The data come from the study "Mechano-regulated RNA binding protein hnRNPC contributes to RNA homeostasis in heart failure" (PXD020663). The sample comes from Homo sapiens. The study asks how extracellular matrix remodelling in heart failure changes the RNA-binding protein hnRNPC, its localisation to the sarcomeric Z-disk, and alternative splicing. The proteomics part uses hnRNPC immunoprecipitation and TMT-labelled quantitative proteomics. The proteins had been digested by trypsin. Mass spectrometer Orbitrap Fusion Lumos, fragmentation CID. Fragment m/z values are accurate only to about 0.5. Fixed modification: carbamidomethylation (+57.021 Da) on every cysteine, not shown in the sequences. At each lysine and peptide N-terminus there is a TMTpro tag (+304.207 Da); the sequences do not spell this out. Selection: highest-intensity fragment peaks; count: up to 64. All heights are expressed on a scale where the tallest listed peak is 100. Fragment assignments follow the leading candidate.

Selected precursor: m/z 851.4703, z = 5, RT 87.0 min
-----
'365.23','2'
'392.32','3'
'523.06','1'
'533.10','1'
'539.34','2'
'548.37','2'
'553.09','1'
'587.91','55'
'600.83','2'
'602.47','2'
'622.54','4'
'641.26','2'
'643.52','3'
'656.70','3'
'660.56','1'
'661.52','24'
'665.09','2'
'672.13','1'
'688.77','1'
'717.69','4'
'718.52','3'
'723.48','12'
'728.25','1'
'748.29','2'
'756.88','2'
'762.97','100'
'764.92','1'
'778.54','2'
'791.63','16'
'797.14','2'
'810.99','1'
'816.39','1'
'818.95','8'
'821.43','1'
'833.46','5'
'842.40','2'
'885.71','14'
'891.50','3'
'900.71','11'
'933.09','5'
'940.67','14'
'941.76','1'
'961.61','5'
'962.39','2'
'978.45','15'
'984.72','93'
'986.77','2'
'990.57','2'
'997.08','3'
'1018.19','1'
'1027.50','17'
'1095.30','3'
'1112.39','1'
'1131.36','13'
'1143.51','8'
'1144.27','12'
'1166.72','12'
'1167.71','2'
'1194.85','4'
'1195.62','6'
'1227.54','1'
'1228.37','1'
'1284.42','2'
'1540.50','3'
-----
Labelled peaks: {"y4++": 539.34, "y5++ +P": 587.91, "y6++ +F": 661.52, "y8++ +FL": 791.63, "y11++ +PSV": 933.09, "y12++ +G": 961.61, "y13++ +A": 997.08, "y15++ +PV": 1095.30, "y16++ +P": 1143.51, "y16+++": 762.97, "y18+++ +PA": 818.95, "b5++": 643.52, "b6++ +C": 723.48, "b9++ +PPC": 900.71, "b11++ +PA": 984.72, "b14++ +PPV": 1131.36, "b15++ +A": 1166.72}
Peptide call: KCCVECPPCPAPPVAGPSVFLFPPKPK, probability 0.99
Backbone bonds with an ion: 12 of 26
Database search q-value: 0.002
Source protein: Immunoglobulin heavy constant gamma 2 (IGHG2, P01859)
Species: Homo sapiens
Residues whose order the peaks leave open: K1-E5, P7-C9, P10-A11, P13-V14, P17-V19, F20-L21, P24-K27